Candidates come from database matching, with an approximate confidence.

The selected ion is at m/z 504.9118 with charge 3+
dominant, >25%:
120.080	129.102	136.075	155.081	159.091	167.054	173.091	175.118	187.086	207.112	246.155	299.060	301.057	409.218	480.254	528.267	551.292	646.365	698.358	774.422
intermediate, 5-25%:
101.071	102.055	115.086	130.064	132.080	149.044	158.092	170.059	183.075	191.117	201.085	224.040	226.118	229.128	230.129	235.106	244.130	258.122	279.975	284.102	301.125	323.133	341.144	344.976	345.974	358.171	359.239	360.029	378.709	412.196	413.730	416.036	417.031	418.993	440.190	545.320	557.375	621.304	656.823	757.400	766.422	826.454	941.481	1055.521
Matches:
1) EAAWNDKFAAYAR | firm
Mods: none; Elemental formula: C69H97N19O20; Theoretical neutral mass: 1511.7157 Da; Explained intensity: 60%; Backbone bonds with an ion: 11 of 12; Residues the ladder does not order: E1-A2
Annotated peaks: immonium W 159.091, y5 551.292, y6 698.358, y4 480.254, immonium F 120.080, immonium Y 136.075, internal-AY-CO 207.112, y1 175.118, y3 409.218, a2 173.091, y2 246.155, y9++ 528.267, internal-AW 258.122, internal-AY 235.106, y7 826.454, b2-H2O 183.075, y8 941.481, internal-AW-CO 230.129, a1 102.055, y10++ 621.304, b4-H2O 440.190, y2-NH3 229.128, y11++ 656.823, y1-NH3 158.092, y9 1055.521, b2 201.085, internal-NDK 358.171, y7++ 413.730, a3 244.130

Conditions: The peptides result from digestion with trypsin. Mass spectrometer used: Q Exactive HF.